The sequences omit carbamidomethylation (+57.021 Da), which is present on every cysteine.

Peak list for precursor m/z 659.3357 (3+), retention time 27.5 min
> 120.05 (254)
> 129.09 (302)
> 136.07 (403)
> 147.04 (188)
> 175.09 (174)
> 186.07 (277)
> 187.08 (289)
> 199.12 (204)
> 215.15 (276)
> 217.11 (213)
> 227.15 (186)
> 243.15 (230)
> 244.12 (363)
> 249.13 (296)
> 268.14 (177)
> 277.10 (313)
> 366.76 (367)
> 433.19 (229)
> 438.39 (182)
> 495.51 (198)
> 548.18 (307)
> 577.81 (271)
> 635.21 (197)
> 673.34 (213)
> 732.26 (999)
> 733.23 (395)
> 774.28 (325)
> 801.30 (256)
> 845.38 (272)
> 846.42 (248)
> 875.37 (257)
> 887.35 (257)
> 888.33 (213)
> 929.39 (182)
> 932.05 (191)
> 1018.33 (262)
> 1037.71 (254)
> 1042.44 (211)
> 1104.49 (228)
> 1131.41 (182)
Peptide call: IEAEFHQYILPFESPR 0.90
Mods: none | Molecular formula: C93H134N22O26 | Calculated mass: 1974.9840 Da | Error: +0.7 ppm | Explained intensity: 41% | Cleavages seen: 7 of 15 | Protein: 3'-5' exonuclease Snipper (Snp, Q95RQ4)
Labelled peaks: imm(F) (120.05), imm(Y) (136.07), y1 (175.09), a2 (215.15), b2 (243.15), y6++ (366.76), y5 (635.21), y6 (732.26), y6 13C (733.23), y7 (845.38), y15++ (932.05), b8 (1018.33), y9-NH3 (1104.49), b9 (1131.41)

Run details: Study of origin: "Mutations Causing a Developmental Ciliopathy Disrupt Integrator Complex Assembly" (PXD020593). Organisms in this study: Drosophila melanogaster and Homo sapiens. The sample: strain: S2. Digested with trypsin. Source instrument: Orbitrap Fusion. Fragment masses are of low resolution, good to about 0.5 m/z.